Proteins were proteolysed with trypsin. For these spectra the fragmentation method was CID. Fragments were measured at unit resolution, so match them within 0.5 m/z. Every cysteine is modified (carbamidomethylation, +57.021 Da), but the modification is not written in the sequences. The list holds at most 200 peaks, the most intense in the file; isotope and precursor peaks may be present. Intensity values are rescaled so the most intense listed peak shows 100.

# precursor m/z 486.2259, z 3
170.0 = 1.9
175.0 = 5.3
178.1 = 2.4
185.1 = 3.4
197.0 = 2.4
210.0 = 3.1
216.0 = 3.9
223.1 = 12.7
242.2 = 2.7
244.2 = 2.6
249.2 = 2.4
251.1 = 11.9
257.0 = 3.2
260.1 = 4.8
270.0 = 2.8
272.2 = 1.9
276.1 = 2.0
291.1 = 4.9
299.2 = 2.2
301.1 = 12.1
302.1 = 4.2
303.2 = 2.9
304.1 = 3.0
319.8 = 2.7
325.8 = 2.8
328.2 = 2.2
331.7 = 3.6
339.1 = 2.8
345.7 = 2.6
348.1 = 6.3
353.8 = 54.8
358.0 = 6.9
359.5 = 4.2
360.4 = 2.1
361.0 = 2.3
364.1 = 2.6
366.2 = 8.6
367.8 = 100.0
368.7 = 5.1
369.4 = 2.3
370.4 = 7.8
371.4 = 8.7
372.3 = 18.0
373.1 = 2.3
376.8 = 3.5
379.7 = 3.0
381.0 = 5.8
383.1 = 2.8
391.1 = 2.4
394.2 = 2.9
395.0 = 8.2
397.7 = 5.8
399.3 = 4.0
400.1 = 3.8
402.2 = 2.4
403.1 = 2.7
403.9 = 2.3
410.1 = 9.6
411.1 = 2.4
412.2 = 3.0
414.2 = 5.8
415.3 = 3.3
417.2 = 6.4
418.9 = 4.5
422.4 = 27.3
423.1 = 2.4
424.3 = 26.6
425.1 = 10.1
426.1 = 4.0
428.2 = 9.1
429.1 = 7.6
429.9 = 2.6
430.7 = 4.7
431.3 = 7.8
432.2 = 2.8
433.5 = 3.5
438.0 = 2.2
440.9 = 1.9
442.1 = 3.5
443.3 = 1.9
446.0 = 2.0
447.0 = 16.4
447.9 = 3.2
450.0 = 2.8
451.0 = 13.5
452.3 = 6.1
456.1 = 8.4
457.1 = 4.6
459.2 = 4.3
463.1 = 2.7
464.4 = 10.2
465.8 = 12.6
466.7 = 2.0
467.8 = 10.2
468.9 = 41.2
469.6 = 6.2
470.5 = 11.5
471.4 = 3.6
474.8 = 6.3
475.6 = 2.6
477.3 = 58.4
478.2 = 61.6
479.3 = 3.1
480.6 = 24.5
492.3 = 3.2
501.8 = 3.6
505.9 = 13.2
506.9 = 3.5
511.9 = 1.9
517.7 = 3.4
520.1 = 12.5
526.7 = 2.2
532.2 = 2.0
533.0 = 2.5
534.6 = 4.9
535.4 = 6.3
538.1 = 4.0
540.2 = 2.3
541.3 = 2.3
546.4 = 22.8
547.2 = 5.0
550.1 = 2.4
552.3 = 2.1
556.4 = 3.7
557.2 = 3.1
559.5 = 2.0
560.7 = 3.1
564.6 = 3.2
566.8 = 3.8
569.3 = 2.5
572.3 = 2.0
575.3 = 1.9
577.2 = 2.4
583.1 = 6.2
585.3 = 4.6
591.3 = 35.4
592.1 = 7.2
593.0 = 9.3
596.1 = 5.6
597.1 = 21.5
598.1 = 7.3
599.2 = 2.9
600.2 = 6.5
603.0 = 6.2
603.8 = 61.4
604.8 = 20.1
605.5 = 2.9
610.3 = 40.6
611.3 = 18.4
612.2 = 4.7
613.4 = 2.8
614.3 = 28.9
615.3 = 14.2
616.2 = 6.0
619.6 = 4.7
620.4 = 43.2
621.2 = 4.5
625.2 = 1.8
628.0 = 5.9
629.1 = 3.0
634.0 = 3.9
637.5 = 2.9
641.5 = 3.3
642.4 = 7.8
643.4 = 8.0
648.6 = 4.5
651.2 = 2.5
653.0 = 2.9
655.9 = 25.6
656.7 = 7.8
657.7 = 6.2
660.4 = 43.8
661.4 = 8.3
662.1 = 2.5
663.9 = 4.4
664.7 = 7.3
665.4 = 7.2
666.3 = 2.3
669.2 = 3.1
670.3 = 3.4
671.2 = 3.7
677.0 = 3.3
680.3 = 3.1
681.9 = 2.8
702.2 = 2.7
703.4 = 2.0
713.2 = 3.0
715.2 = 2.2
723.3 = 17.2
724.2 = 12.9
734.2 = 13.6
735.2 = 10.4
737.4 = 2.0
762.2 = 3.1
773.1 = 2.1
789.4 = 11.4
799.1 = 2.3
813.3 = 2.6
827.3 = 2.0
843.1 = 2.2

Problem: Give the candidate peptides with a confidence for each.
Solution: HLDCAHIYGNEK
ID confidence: 0.98
Next best: nothing close

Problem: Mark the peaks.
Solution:
| m/z | ion |
|---|---|
| 223.1 | a2 |
| 251.1 | b2 |
| 276.1 | y2 |
| 366.2 | b3 |
| 367.8 | b6^2 |
| 424.3 | b7^2 |
| 505.9 | b8^2 |
| 546.4 | y9^2 |
| 591.3 | b10^2 |
| 597.1 | b5 |
| 598.1 | b5+i |
| 603.8 | y10^2 |
| 610.3 | y5 |
| 611.3 | y5+i |
| 655.9 | b11^2 |
| 660.4 | y11^2 |
| 723.3 | y6 |
| 734.2 | b6 |

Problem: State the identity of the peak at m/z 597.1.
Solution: Peak at m/z 597.1, assigned b5: the first 5 residues (HLDCA), charge 1+.

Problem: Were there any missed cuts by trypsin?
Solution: It has none.